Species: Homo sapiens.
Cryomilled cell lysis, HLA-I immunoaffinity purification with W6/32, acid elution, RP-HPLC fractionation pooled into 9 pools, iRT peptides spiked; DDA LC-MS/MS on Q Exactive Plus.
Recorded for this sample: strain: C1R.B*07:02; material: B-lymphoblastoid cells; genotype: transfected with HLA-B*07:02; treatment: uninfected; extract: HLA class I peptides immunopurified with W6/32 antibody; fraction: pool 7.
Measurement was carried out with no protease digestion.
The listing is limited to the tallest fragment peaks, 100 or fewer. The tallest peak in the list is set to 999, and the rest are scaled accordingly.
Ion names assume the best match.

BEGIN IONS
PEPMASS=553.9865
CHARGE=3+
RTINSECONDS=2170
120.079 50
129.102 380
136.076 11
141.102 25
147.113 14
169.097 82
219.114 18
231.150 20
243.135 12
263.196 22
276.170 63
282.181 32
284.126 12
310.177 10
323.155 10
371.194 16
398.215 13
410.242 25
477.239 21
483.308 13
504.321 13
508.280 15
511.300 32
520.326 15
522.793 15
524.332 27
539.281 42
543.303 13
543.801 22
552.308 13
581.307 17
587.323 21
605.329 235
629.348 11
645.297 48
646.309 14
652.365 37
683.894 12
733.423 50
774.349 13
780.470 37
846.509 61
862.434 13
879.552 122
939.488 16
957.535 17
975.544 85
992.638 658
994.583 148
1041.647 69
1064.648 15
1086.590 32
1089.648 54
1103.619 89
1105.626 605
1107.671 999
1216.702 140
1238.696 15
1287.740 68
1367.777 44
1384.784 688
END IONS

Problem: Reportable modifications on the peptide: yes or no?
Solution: No, there is none to report.

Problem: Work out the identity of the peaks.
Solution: y1+ +K (147.113); y2+ +Y (310.177); y4+ +PT (508.280); y5+ +P (605.329); y6+ +K (733.423); y7+ +L (846.509); y8+ +E (975.544); y9+ +Q (1103.619); y9++ (552.308); y10+ +I (1216.702); y11+ +A (1287.740); y12+ +P (1384.784); b2+ +FK (276.170); y1-H2O+ (129.102); y5-H2O+ (587.323); y8-H2O+ (957.535); y9-NH3+ (1086.590); y9-H2O++ (543.303); y9-NH3++ (543.801); y12-H2O++ (683.894); int PAI (282.181); int IQE (371.194); int PAIQ (410.242); int PAIQE (539.281); int PAIQEL (652.365); immonium F (120.079); immonium Y (136.076)

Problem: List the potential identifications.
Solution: FKPAIQELKPPTYK
Chance of being right: 99%

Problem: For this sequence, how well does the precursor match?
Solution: Error in ppm: -1.1 (calculated m/z 553.9871).

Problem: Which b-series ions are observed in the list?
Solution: b2.

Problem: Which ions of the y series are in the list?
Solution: y1, y2, y4, y5, y6, y7, y8, y9, y10, y11 and y12.

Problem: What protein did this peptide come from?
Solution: Small ribosomal subunit protein mS22 (MRPS22, P82650), residues 91 to 104.